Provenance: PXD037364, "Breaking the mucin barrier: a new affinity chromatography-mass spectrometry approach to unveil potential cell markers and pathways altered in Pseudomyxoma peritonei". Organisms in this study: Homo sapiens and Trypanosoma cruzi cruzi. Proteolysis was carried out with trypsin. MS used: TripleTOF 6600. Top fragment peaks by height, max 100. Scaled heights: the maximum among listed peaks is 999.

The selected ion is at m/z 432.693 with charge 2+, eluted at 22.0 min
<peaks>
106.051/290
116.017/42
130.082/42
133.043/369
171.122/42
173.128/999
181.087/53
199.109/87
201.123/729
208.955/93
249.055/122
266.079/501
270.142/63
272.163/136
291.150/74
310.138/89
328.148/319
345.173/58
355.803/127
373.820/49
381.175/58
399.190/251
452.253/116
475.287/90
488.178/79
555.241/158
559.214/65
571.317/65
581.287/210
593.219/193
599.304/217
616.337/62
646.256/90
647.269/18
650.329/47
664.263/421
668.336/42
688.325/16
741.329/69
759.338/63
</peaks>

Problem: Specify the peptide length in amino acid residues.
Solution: Residues: 8.

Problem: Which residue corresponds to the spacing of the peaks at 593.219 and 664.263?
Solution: The spacing comes out at 71.044. That corresponds to alanine (A), residue mass 71.037.

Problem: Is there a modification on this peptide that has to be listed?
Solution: Affirmative: carbamidomethylation on C7.

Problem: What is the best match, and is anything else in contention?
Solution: TVAPTEC(+57.02)S
Estimated confidence: high, 98%

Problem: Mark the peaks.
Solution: 106.051: y1 | 266.079: y2 | 593.219: y5 | 664.263: y6 | 201.123: b2 | 272.163: b3 | 599.304: b6 | 759.338: b7 | 646.256: y6-H2O | 452.253: b5-H2O | 581.287: b6-H2O | 741.329: b7-H2O | 173.128: a2 | 199.109: internal PT | 310.138: internal PTE-H2O | 328.148: internal PTE | 399.190: internal APTE | 488.178: internal PTEC(+57.02) | 133.043: C(cam) immonium

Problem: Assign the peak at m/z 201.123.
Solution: That peak, m/z 201.123, is b2: the first 2 residues (TV), charge 1+.

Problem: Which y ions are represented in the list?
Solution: y1, y2, y5 and y6.

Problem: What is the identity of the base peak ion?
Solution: Ion a2 is the peak at m/z 173.128: the first 2 residues (TV), charge 1+, minus CO.

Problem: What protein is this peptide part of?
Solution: Immunoglobulin lambda-1 light chain (P0DOX8, Homo sapiens), residues 209 to 216 (shared; other genes: 4).